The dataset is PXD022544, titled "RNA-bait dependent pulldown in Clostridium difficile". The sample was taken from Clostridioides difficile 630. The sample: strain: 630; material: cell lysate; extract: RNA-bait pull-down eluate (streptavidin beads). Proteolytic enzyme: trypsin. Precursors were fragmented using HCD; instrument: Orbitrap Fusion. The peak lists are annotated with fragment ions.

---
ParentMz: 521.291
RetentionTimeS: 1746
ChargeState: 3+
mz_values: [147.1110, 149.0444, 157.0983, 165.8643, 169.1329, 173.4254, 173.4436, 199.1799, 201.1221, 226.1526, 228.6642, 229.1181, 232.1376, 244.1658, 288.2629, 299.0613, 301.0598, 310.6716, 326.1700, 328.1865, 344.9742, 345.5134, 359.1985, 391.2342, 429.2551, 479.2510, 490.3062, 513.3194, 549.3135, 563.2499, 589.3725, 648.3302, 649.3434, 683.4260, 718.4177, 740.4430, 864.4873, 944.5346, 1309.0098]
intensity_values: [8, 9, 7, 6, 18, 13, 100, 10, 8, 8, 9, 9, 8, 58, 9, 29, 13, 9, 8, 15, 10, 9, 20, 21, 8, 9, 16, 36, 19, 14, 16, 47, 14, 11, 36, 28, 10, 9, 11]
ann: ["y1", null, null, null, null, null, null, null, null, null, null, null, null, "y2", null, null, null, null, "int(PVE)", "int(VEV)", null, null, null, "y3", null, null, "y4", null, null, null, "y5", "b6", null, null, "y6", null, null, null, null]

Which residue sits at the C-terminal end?
Lysine, K.

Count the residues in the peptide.
14 amino acid residues.

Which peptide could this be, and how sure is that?
#1 LKGEGYPVEVVFPK, 0.99

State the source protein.
ABC-type transport system, iron-family extracellular solute-binding protein (CD630_35250, Q181C3), residues 246 to 259.